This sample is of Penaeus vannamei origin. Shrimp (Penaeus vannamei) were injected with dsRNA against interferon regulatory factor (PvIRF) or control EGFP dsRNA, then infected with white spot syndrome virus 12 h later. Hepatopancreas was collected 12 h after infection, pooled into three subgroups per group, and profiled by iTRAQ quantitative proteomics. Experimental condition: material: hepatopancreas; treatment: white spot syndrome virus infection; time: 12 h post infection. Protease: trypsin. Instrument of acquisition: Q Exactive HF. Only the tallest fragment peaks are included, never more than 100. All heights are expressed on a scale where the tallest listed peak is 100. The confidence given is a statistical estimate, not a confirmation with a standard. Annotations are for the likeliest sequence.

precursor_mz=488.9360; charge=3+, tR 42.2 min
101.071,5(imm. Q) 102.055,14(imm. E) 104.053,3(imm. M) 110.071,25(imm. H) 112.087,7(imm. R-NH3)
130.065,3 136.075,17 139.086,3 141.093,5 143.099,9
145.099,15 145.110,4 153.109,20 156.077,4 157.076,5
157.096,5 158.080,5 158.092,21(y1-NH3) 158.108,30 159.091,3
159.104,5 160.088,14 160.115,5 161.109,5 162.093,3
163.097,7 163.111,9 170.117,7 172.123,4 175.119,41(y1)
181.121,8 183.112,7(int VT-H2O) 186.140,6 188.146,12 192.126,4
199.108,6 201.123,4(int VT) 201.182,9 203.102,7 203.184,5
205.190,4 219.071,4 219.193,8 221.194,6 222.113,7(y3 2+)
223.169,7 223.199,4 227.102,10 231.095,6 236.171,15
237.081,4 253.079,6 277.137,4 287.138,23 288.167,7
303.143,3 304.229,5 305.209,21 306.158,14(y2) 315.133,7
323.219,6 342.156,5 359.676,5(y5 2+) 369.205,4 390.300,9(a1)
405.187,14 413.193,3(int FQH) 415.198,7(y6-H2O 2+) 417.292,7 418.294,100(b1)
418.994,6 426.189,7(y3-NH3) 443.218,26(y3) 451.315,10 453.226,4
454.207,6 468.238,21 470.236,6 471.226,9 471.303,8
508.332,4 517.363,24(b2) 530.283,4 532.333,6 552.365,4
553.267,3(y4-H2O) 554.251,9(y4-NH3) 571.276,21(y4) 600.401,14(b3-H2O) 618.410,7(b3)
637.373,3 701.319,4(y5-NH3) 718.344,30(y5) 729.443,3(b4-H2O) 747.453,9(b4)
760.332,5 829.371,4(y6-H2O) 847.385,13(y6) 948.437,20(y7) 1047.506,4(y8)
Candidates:
#1 [+304.2054]-LVTEFQHMR [0.99]
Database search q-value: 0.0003
Protein: V-type proton ATPase subunit (C7M84_012150, A0A423SZG5)
Residues: 75-83
Protein's organism: Penaeus vannamei